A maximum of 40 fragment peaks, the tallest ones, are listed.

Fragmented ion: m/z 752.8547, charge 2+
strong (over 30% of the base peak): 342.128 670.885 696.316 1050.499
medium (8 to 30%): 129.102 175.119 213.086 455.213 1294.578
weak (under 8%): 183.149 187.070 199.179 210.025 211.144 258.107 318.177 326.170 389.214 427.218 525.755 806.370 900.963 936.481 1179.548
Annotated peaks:
318.18,y3
389.21,y4
1050.50,y10
525.76,y10^2
1179.55,y11
1294.58,y12
696.32,y13^2
211.14,b2
326.17,b3
455.21,b4
129.10,y1-H2O
183.15,a2
427.22,a4
342.13,int. PDE
Interpretation: LPDEPFC(cam)GSLAGNK, probability 0.99
Modifications: carbamidomethylation on C7
Elemental formula: C65H101N17O22S
Precursor mass error: -5.3 ppm
Matched intensity: 56%
Backbone bonds with an ion: 6 of 13
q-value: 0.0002
Source protein: DNA topoisomerase 4 subunit B (parE, Q88DB2)
Protein positions: 237-250
Organism: Pseudomonas putida
Observed mass: 1503.695 Da

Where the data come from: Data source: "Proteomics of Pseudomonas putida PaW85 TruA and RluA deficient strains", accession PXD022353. The sample under study is from Pseudomonas putida KT2440. Sample conditions: strain: PaW85 (KT2440 isogenic); material: whole cells; genotype: truA deletion; medium: M9 glucose + casamino acids; time: mid-log phase. Proteins were cut into peptides with trypsin. Instrument of acquisition: LTQ Orbitrap XL.